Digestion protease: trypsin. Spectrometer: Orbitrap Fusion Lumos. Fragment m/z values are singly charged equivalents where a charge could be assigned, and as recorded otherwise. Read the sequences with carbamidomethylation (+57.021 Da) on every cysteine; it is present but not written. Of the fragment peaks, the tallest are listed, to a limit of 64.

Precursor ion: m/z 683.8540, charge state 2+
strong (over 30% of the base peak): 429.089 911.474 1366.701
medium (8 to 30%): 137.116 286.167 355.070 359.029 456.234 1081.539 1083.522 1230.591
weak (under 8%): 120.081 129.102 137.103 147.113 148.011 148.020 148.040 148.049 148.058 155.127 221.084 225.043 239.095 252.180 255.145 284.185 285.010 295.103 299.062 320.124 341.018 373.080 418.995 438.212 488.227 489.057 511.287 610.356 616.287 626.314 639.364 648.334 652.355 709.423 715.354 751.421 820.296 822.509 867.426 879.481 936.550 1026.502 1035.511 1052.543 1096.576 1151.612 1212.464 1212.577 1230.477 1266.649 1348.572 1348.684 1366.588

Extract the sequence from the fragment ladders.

The uncharged mass of the precursor at m/z 683.8540 (2+) is 1365.693 Da.

y ladder, read from the C-terminal end, beginning with water plus a proton (19.018):
y1 155.127: +136.109 = K(+8.01)
y2 286.167: +131.040 = M
y4 488.227: +202.060 = a gap that could be A + M, or D + S
y5 616.287: +128.060 = Q
y6 715.354: +99.067 = V
y8 911.474: +196.120 = a gap that could be P + V
y9 1026.502: +115.028 = D
y10 1083.522: +57.020 = G
y11 1230.591: +147.069 = F
Whole peptide (MH+) minus the last y ion: 136.11 = K(+8.01)

The b ions, taken from the N-terminus, build up from a proton (1.007):
b 284.185: +283.178 = a gap, left open
b 456.234: +172.049 = a gap that could be D + G
b 652.355: +196.121 = a gap that could be P + V
b 751.421: +99.066 = V
b 879.481: +128.060 = Q
b 1081.539: +202.058 = a gap that could be A + M, or D + S
b 1212.577: +131.038 = M
Whole peptide (MH+, less water) minus the last b ion: 136.11 = K(+8.01)

Partial sequence: K(+8.01)FGD{196.121}VQ{202.058}MK(+8.01).

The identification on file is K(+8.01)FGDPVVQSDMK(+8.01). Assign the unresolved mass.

196.121: PV, 196.121 by calculation
202.058: SD, 202.059 by calculation
Peptide mass: 1365.693 Da (calculated).

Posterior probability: 99%
Matched peaks: 155.127 y1, 286.167 y2, 488.227 y4, 616.287 y5, 715.354 y6, 911.474 y8, 1026.502 y9, 1083.522 y10, 1230.591 y11, 284.185 b2, 456.234 b4, 652.355 b6, 751.421 b7, 879.481 b8, 1081.539 b10, 1212.577 b11, 137.116 y1-H2O, 1366.701 parent, 320.124 internal FGD, 511.287 internal PVVQS, 626.314 internal PVVQSD, 120.081 imm. F